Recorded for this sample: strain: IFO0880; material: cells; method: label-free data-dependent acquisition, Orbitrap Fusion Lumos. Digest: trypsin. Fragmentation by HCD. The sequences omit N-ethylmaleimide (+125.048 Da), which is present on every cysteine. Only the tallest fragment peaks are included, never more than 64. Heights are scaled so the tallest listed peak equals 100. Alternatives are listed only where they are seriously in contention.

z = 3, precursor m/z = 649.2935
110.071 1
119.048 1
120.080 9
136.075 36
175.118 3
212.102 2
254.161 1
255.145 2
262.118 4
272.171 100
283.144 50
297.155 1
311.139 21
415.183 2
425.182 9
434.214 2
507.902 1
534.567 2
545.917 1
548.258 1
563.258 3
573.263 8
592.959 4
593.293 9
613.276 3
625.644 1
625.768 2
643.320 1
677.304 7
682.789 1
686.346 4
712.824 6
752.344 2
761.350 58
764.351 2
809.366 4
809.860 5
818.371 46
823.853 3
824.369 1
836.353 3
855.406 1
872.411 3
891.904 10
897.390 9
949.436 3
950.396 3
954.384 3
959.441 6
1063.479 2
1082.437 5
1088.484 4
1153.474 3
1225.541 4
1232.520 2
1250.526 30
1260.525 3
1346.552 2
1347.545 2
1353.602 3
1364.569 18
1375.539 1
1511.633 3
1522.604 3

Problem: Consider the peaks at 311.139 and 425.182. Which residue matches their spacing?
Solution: The residue mass of asparagine (N) is 114.043, which matches the gap of 114.043.

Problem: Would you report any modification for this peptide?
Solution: Nope.

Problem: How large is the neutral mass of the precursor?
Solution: In daltons, 1944.859, from (m/z − 1.00728) × 3.

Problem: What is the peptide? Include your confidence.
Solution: YFNPAGAHESGEIGEDPR (confident, 99%)

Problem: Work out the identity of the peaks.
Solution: 175.118 [y(1)] | 272.171 [y(2)] | 573.263 [y(5)] | 686.346 [y(6)] | 872.411 [y(8)] | 959.441 [y(9)] | 1088.484 [y(10)] | 1225.541 [y(11)] | 613.276 [y(11)^2+] | 1353.602 [y(13)] | 677.304 [y(13)^2+] | 712.824 [y(14)^2+] | 761.350 [y(15)^2+] | 507.902 [y(15)^3+] | 818.371 [y(16)^2+] | 545.917 [y(16)^3+] | 891.904 [y(17)^2+] | 311.139 [b(2)] | 425.182 [b(3)] | 1260.525 [b(12)] | 254.161 [y(2)-H2O] | 255.145 [y(2)-NH3] | 752.344 [y(15)-H2O^2+] | 809.366 [y(16)-H2O^2+] | 809.860 [y(16)-NH3^2+] | 283.144 [a(2)] | 212.102 [NP internal] | 262.118 [FN internal] | 297.155 [PAGA internal] | 415.183 [IGED internal] | 434.214 [PAGAH internal] | 563.258 [PAGAHE internal] | 110.071 [imm. H] | 120.080 [imm. F] | 136.075 [imm. Y]